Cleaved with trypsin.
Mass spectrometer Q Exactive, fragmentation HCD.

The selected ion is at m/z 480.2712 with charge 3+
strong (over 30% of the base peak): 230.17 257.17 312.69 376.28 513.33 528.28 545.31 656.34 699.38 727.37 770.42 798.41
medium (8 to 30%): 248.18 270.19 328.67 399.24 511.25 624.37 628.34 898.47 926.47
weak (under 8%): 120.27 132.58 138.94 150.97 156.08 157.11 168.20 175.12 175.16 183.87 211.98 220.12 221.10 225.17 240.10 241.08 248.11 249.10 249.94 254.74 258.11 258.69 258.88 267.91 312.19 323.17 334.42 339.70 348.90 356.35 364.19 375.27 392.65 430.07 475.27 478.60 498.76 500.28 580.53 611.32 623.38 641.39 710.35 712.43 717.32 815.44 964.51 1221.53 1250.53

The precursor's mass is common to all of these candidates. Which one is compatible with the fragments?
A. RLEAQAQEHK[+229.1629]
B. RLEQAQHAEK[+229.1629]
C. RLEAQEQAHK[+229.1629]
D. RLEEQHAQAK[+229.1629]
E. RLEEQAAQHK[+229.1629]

Result: E, RLEEQAAQHK[+229.1629].

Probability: 99%
Peak labels: y1 at 376.28 | y2 at 513.33 | cleaved tag at 230.17 | y2^2 at 257.17 | b5 at 656.34 | b6 at 727.37 | b4 at 528.28 | a6 at 699.38 | b7 at 798.41 | a7 at 770.42 | y3-17^2 at 312.69 | y3-17 at 624.37 | a8 at 898.47 | b3 at 399.24 | b8 at 926.47 | a5 at 628.34 | b2 at 270.19 | b5^2 at 328.67 | b4-17 at 511.25 | b6-17 at 710.35 | a4 at 500.28 | y3 at 641.39 | y4 at 712.43 | b6^2 at 364.19 | y3-18 at 623.38 | int(EQ-18) at 240.10 | int(EQ) at 258.11